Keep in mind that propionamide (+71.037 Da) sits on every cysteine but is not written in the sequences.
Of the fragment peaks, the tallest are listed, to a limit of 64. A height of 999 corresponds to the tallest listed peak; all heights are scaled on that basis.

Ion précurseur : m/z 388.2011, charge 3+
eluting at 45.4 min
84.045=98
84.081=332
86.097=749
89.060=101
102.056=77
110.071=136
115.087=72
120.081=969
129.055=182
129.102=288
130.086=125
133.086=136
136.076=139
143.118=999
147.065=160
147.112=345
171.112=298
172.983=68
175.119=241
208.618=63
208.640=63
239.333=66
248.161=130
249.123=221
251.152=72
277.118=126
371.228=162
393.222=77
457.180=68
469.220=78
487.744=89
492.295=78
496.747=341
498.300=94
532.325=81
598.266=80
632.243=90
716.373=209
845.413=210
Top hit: AVFEW[Dioxidation]HITK - fairly high
PTMs: dioxidation on W5; Intensity explained: 77%; Cleavages seen: 6 of 8; Residues the ladder does not order: A1-V2, H6-I7
Ion assignments: immonium E-H2O (84.045) | immonium K-NH3 (84.081) | immonium L/I (86.097) | immonium E (102.056) | immonium H (110.071) | immonium F (120.081) | y1-H2O (129.102) | y1-NH3 (130.086) | a2 (143.118) | y1 (147.112) | b2 (171.112) | y2 (248.161) | internal FE-CO (249.123) | internal HI (251.152) | internal FE (277.118) | internal W[Dioxidation]HI (469.220) | y7-H2O(2+) (487.744) | y7(2+) (496.747) | y4 (498.300) | internal FEW[Dioxidation]H (632.243) | y5 (716.373) | y6 (845.413)

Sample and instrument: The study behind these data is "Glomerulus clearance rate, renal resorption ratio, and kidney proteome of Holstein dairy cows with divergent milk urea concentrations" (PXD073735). Sample organism: Bos taurus. The sample: strain: German Holstein; material: kidney cortex and medulla; medium: total mixed ration, 15% crude protein. Digestion enzyme: trypsin. Source instrument: Q Exactive HF.